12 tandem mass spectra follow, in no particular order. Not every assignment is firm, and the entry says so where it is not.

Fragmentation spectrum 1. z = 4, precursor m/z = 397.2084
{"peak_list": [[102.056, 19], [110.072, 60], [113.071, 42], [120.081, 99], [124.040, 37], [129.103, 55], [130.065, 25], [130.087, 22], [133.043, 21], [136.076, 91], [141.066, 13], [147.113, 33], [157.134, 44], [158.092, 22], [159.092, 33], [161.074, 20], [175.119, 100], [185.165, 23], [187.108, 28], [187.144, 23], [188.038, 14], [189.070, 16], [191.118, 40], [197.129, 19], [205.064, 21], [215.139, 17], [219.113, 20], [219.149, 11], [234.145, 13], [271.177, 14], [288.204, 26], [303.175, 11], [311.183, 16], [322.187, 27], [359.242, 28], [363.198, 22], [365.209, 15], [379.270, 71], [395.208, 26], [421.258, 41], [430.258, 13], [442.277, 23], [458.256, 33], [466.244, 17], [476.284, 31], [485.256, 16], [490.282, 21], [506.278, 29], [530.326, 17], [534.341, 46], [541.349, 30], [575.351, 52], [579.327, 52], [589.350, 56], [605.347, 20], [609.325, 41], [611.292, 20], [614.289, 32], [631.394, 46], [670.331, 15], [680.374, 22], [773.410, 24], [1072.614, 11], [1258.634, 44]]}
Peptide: LDVHKEHLEYFR 90%
Molecular formula: C73H108N20O20; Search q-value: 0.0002; Organism: Trypanosoma brucei; Precursor neutral mass: 1584.804 Da; Order taken from the database: L1-V3, H4-L8
Peak assignments:
ion	m/z
y1	175.119
immonium F	120.081
immonium Y	136.076
immonium H	110.072
y9	1258.634
y4	614.289
y2	322.187
y1-17	158.092
immonium E	102.056
y3	485.256

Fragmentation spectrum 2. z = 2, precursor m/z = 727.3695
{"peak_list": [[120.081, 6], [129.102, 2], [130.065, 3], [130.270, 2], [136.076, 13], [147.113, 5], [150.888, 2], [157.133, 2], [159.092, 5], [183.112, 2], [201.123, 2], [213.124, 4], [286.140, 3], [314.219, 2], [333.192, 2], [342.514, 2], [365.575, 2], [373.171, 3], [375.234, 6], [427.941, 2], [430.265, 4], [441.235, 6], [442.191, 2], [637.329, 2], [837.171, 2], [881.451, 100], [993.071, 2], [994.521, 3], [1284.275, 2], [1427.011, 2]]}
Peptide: SGLDSLPFFDSIR 90%
Molecular formula: C66H100N16O21; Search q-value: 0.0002; Organism: Trypanosoma brucei; Precursor neutral mass: 1452.724 Da; Order taken from the database: S1-D4, S5-L6, P7-F8, F9-D10, S11-R13
Peak assignments:
ion	m/z
y7	881.451
y3	375.234
immonium F	120.081
internal GLD	286.140
b4	373.171
internal SL-18	183.112
internal SL	201.123
y5	637.329
b5-18	442.191

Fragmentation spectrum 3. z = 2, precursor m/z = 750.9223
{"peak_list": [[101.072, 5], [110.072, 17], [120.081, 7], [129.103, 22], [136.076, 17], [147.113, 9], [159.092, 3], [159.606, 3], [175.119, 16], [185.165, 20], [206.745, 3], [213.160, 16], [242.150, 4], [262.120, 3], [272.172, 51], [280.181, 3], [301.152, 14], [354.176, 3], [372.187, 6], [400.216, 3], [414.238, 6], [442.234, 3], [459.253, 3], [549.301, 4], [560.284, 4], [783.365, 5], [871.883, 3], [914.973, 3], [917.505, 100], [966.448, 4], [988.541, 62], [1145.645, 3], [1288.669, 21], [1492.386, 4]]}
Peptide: VLSGGVAPTGITVSSR 90%
Molecular formula: C64H113N19O22; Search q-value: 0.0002; Organism: Trypanosoma brucei; Precursor neutral mass: 1499.830 Da; Order taken from the database: V1-L2, S3-G5, P8-I11, T12-S15
Peak assignments:
ion	m/z
y9	917.505
y10	988.541
y14	1288.669
a2	185.165
y1	175.119
b2	213.160
internal SGGV	301.152
b5	414.238
y5	549.301
y9(2+)	459.253

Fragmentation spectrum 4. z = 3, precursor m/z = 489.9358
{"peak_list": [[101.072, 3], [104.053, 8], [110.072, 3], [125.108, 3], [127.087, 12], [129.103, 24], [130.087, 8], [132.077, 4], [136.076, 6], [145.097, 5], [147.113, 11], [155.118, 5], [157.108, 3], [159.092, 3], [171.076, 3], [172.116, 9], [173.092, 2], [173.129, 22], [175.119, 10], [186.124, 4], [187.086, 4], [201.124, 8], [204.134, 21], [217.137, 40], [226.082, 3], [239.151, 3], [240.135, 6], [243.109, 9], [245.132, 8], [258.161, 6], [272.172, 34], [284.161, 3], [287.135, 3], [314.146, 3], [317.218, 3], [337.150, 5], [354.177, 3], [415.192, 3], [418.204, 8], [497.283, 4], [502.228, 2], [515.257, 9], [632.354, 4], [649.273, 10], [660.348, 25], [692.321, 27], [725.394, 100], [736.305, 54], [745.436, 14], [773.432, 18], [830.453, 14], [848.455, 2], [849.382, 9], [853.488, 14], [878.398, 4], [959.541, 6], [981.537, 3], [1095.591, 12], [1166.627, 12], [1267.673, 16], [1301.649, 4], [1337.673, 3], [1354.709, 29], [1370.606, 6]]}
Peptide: LSTANQKPINEPR 99%
Molecular formula: C62H106N20O21; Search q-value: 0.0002; Precursor neutral mass: 1466.786 Da; Order taken from the database: N5-Q6, P8-I9, N10-E11
Peak assignments:
ion	m/z
y6	725.394
y2	272.172
y12	1354.709
a2	173.129
y11	1267.673
y7	853.488
y10	1166.627
y9	1095.591
y1	175.119
y4	515.257
b2	201.124
internal ANQ	314.146
y12-17	1337.673
y1-18	157.108
immonium Q	101.072
b3-18	284.161
internal TANQ	415.192
internal TAN	287.135

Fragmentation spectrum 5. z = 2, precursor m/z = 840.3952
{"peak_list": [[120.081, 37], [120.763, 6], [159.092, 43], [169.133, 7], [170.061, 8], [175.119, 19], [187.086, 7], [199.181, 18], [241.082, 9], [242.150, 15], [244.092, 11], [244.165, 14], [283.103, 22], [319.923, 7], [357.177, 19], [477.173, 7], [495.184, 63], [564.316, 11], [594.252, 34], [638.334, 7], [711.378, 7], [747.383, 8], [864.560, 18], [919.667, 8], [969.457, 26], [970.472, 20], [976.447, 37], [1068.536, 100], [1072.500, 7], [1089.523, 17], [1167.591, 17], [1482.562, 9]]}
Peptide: (pyro)-QGNETVVEEFFELR 99%
Molecular formula: C75H110N18O26; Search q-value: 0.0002; Organism: Trypanosoma brucei; Precursor neutral mass: 1678.776 Da; Order taken from the database: Q1-N3, E4-T5, F11-L13
Peak assignments:
ion	m/z
y8	1068.536
b5-18	495.184
immonium F	120.081
b6-18	594.252
y7	969.457
b3	283.103
y1	175.119
y9	1167.591
y4	564.316
internal NE	244.092
y5	711.378

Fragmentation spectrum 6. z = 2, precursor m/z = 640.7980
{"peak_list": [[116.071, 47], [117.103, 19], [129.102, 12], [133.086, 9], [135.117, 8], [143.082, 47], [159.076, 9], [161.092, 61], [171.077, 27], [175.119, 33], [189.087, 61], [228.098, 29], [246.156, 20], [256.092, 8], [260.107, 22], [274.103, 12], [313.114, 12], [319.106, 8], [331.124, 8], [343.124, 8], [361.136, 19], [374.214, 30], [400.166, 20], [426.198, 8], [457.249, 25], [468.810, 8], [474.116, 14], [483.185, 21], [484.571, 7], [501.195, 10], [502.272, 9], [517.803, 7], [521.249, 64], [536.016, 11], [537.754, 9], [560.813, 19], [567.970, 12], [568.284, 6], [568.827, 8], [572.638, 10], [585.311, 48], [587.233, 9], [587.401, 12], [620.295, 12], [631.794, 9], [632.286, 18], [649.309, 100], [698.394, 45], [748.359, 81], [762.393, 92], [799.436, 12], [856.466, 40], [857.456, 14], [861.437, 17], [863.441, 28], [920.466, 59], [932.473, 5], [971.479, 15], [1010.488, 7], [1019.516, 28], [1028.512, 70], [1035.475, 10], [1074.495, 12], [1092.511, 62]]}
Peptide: STGDGTLQM(ox)QAR 99%
Molecular formula: C49H85N17O21S; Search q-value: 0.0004; Organism: Trypanosoma brucei; Precursor neutral mass: 1279.581 Da; Order taken from the database: S1-T2, G3-D4
Peak assignments:
ion	m/z
y5	649.309
y6	762.393
y10-64	1028.512
y4	521.249
y10	1092.511
a2	161.092
b2	189.087
y8	920.466
y5-64	585.311
y6-64	698.394
y8-64	856.466
y1	175.119
y3	374.214
b3-18	228.098
y7	863.441
b2-18	171.077
y4-64	457.249
y2	246.156
b4	361.136
b7	632.286
y10-18	1074.495
internal TGD	274.103
b6-18	501.195
precursor-18(2+)	631.794
y10-18(2+)	537.754
internal TG	159.076
internal TGD-18	256.092
internal TGDG	331.124
b4-18	343.124

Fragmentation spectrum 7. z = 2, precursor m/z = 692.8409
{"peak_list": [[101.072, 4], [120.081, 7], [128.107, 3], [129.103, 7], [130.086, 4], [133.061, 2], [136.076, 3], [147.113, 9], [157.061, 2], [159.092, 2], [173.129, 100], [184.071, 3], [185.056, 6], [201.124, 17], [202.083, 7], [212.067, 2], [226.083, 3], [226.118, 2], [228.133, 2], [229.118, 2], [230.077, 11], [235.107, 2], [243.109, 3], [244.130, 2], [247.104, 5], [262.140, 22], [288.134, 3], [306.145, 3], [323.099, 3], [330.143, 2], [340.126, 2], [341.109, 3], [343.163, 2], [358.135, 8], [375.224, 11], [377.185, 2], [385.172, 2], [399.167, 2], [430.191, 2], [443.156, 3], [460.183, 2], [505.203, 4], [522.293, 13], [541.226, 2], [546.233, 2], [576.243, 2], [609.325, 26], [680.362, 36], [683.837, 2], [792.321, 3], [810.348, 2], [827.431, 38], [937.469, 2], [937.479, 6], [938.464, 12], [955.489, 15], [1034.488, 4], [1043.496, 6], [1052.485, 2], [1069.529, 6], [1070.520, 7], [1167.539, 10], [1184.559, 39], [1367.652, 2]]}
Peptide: QNVGGMEVFTFR 50%
Precursor neutral mass: 1383.667 Da
Peak assignments:
ion	m/z
immonium F	120.081
y9	1043.496
a1	101.072
b2	243.109
b2-17	226.083
precursor-18(2+)	683.837

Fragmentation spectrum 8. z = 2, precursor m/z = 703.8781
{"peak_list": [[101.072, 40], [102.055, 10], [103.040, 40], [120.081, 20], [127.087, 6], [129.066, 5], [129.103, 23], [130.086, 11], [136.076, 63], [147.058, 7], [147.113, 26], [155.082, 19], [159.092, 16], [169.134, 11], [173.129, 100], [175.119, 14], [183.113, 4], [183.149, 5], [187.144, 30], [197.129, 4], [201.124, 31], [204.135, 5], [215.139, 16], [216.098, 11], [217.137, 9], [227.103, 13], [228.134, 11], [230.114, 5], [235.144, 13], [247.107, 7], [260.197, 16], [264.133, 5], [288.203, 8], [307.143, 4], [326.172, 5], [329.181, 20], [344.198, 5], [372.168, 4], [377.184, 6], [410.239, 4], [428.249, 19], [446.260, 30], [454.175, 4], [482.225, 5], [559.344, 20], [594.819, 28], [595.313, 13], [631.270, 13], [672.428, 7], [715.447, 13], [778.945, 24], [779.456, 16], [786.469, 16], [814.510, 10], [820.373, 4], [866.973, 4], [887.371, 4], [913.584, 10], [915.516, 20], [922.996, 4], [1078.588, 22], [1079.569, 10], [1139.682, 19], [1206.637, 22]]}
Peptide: TVQYENLLGELK 99%
Molecular formula: C63H103N15O21; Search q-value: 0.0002; Organism: Trypanosoma brucei; Precursor neutral mass: 1405.742 Da; Order taken from the database: T1-V2, G9-E10
Peak assignments:
ion	m/z
a2	173.129
immonium Y	136.076
immonium Q	101.072
b2	201.124
y4	446.260
y10-18(2+)	594.819
y1	147.113
y1-18	129.103
y10	1206.637
y9	1078.588
b3	329.181
y5	559.344
y8	915.516
y4-18	428.249
y7	786.469
y2	260.197
y10-17(2+)	595.313
internal VQ	228.134
y1-17	130.086
immonium E	102.055
y6	672.428
b2-18	183.113

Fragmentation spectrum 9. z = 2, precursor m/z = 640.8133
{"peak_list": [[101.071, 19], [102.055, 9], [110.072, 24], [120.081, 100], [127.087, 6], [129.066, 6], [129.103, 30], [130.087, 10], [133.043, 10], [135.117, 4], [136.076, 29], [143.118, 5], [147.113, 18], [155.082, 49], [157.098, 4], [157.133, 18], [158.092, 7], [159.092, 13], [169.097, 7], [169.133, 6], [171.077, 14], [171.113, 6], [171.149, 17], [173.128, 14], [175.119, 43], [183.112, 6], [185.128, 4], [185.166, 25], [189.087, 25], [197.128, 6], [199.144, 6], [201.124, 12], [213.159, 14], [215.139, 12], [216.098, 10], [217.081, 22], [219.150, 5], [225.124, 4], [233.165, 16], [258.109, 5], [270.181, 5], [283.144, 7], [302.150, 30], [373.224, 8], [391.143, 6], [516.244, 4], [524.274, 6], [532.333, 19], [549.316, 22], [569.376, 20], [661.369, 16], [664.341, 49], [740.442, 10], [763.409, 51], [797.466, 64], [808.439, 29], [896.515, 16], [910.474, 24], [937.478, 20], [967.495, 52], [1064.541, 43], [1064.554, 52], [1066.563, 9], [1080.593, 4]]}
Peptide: SEPGFVDFNIR 90%
Molecular formula: C58H85N15O18; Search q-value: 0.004; Organism: Trypanosoma brucei; Precursor neutral mass: 1279.612 Da; Order taken from the database: S1-E2, F8-I10
Peak assignments:
ion	m/z
immonium F	120.081
y9	1064.554
y8	967.495
y6	763.409
y5	664.341
y1	175.119
internal PGF	302.150
a2	189.087
y7	910.474
y4	549.316
b2	217.081
immonium E	102.055
y1-17	158.092
y9-17(2+)	524.274
internal PGFVD	516.244

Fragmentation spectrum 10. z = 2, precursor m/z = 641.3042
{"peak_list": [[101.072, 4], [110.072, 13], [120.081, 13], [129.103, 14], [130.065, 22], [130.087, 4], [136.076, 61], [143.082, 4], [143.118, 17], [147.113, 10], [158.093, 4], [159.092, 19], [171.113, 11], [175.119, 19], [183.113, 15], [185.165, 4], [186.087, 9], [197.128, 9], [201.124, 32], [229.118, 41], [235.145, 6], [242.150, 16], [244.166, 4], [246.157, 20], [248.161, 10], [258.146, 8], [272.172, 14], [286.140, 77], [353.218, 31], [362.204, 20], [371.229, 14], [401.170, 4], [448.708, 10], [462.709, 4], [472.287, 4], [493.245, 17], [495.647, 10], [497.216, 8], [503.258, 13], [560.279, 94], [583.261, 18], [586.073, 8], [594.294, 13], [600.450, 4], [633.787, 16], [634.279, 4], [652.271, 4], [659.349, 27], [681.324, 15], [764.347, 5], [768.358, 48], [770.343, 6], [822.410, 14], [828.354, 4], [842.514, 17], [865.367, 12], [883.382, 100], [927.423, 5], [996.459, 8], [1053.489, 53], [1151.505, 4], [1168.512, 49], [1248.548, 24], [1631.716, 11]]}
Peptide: IDGLDSSTMNTK 99%
Molecular formula: C51H88N14O22S; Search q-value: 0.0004; Precursor neutral mass: 1280.594 Da; Order taken from the database: none
Peak assignments:
ion	m/z
y8	883.382
b3	286.140
y10	1053.489
y11	1168.512
y7	768.358
b2	229.118
a2	201.124
y3	362.204
internal GL-28	143.118
y4	493.245
y6	681.324
y1-18	129.103
y5	594.294
y8-18	865.367
internal GL	171.113
y1	147.113
y2	248.161
a3	258.146
y9	996.459
y1-17	130.087
internal DGLD	401.170

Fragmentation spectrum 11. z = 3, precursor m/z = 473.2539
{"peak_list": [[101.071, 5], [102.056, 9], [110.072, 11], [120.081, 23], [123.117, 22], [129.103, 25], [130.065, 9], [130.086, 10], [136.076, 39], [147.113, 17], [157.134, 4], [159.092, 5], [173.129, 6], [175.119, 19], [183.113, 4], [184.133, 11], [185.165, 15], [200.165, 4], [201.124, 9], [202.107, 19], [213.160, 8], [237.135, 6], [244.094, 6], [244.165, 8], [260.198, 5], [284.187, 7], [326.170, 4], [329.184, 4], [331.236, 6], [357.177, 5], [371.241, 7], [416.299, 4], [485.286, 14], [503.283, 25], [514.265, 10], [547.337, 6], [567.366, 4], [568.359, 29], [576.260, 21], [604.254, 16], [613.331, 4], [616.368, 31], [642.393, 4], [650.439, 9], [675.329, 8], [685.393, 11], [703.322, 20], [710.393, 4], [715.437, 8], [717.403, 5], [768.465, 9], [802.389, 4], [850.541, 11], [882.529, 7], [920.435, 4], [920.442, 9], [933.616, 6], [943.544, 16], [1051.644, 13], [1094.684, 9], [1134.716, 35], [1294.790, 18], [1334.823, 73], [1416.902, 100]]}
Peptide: VHM(ox)GYVVLGDALK 99%
Molecular formula: C64H104N16O18S; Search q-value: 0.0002; Organism: Trypanosoma brucei; Precursor neutral mass: 1416.740 Da; Order taken from the database: V1-H2, M3-Y5, G9-D10
Peak assignments:
ion	m/z
immonium Y	136.076
y6	616.368
y5	503.283
y1-18	129.103
a5	576.260
b6	703.322
y1	147.113
b5	604.254
immonium H	110.072
y1-17	130.086
a6	675.329
y7	715.437
y3	331.236
internal GDA	244.094
b2	237.135
internal LGDA	357.177
y2	260.198
b7	802.389

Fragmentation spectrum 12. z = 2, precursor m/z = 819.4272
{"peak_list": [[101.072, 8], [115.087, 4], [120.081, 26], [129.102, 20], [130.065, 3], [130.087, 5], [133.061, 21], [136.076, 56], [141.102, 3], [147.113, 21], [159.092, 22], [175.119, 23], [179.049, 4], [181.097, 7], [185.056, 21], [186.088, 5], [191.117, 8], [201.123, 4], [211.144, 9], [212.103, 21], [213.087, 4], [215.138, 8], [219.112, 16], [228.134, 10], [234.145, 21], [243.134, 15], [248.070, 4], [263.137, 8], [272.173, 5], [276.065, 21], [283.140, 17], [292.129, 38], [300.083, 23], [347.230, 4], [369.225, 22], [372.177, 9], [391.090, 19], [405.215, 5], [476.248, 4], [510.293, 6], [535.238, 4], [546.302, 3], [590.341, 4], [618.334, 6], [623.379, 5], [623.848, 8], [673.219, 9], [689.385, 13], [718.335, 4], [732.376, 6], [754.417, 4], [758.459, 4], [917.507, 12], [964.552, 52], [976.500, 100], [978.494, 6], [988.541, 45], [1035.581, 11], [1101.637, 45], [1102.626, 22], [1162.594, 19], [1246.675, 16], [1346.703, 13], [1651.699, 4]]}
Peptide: YQLASVPFWSNVAR 99%
Molecular formula: C77H112N20O20; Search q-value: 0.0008; Organism: Trypanosoma brucei; Precursor neutral mass: 1636.840 Da; Order taken from the database: Y1-Q2, S5-V6, P7-F8, S10-A13
Peak assignments:
ion	m/z
y8	976.500
immonium Y	136.076
b2	292.129
immonium F	120.081
y1	175.119
immonium W	159.092
y10	1162.594
y12	1346.703
immonium Q	101.072
y6	732.376
b3	405.215
b4	476.248
y5	546.302

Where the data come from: Organism of origin: Trypanosoma brucei. BioID streptavidin enrichment; short SDS-PAGE single band, reduction, alkylation, in-gel trypsin digest; nanoLC C18 108 min gradient on Q Exactive, positive mode, top-12 data-dependent HCD. Cleaved with trypsin. Mass spectrometer: Q Exactive. Where isotope peaks gave a fragment's charge, it was converted to its singly charged m/z.